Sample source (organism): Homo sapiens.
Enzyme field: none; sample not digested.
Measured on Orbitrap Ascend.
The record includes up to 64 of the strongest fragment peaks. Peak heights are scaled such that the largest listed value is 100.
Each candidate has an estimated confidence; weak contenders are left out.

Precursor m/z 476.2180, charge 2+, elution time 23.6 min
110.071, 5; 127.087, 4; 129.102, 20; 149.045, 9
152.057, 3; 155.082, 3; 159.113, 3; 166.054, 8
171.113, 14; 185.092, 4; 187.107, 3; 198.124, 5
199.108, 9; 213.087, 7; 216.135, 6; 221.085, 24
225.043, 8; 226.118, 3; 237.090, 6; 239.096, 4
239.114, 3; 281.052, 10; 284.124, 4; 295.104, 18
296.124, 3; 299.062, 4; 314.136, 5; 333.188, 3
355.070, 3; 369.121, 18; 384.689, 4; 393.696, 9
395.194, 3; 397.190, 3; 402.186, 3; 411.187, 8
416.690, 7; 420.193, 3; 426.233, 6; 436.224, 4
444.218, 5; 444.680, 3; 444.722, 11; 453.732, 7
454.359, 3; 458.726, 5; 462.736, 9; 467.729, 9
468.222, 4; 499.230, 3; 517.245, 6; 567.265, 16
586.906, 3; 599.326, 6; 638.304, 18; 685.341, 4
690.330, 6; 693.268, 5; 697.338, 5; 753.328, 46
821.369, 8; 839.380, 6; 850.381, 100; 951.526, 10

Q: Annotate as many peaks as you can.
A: {"166.054": "y1", "237.090": "y2", "436.224": "y4", "567.265": "y5", "638.304": "y6", "753.328": "y7", "850.381": "y8", "199.108": "b2", "314.136": "b3", "393.696": "b8++", "416.690": "y8-H2O++", "296.124": "b3-H2O", "697.338": "b7-H2O", "384.689": "b8-H2O++", "171.113": "a2", "444.218": "parent-CH4SO++", "185.092": "internal PD-CO", "213.087": "internal PD", "284.124": "internal PDA"}

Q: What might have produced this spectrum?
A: {"TPDAMKAAM[Oxidation]": "99%"}